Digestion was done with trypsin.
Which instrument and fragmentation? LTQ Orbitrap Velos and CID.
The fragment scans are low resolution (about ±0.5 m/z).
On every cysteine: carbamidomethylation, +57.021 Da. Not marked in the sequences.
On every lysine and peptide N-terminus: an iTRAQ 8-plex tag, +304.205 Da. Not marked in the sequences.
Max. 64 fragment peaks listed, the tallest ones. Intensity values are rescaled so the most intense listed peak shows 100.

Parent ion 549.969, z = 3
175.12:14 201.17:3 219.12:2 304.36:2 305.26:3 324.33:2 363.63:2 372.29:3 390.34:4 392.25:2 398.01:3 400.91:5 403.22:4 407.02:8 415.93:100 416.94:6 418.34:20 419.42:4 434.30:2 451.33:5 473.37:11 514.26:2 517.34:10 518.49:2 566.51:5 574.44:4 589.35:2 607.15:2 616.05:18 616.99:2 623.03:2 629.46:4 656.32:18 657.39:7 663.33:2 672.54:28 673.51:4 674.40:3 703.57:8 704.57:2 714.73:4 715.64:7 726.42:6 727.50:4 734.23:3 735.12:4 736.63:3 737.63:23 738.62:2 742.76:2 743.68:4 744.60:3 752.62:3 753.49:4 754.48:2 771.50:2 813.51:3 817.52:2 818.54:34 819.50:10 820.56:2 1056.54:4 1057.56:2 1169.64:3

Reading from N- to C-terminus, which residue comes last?
Arginine, symbol R.

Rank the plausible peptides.
IVGEDSPSRLDR [secure, 99%]

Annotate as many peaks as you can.
175.12 y1
390.34 a1
403.22 y3
407.02 y7-18^2
415.93 y7^2
418.34 b1
419.42 b1+i
473.37 y8^2
517.34 b2
518.49 b2+i
566.51 y10^2
574.44 b3
616.05 y11^2
703.57 b4
704.57 b4+i
737.63 b11^2
818.54 b5
819.50 b5+i

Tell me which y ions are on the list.
y1, y3, y7, y8, y10 and y11.

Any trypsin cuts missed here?
It contains 1, located after R9.